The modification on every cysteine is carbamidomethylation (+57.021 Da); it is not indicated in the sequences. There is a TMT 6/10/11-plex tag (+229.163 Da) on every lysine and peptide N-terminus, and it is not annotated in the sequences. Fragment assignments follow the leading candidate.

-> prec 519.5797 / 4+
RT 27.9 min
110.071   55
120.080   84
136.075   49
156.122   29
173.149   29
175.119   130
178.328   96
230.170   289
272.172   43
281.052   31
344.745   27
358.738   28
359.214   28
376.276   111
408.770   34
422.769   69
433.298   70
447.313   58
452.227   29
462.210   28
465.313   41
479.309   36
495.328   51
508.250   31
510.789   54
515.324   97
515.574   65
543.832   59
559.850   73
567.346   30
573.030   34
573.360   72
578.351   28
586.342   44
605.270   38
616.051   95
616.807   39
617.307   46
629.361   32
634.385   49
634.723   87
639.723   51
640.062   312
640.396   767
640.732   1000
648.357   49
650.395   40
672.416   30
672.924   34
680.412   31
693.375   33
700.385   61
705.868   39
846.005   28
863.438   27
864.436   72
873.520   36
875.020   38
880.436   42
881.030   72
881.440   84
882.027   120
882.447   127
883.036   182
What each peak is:
376.276,y1
495.328,y4(2+)
559.850,y5(2+)
680.412,y7(2+)
573.030,y8(3+)
359.214,b1
358.738,b2(2+)
422.769,b3(2+)
479.309,b4(2+)
543.832,b5(2+)
567.346,b8(3+)
515.324,precursor-17(4+)
230.170,cleaved tag
515.574,precursor-17(4+) M+1
Top candidate: EKQIEQQKK
Assignment confidence: 0.90
Modifications: only the fixed ones; Molecular formula: C81[13C]16H167N19[15N]4O25; Calculated monoisotopic mass: 2074.2922 Da; Precursor error: -1.2 ppm; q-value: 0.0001; Order taken from the database: Q6-K8

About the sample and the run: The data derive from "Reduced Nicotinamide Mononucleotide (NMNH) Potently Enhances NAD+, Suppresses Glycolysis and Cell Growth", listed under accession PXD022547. Organism(s): Homo sapiens. Experimental condition: material: cultured cells. Cleavage enzyme: trypsin. Measured on Orbitrap Fusion Lumos (HCD).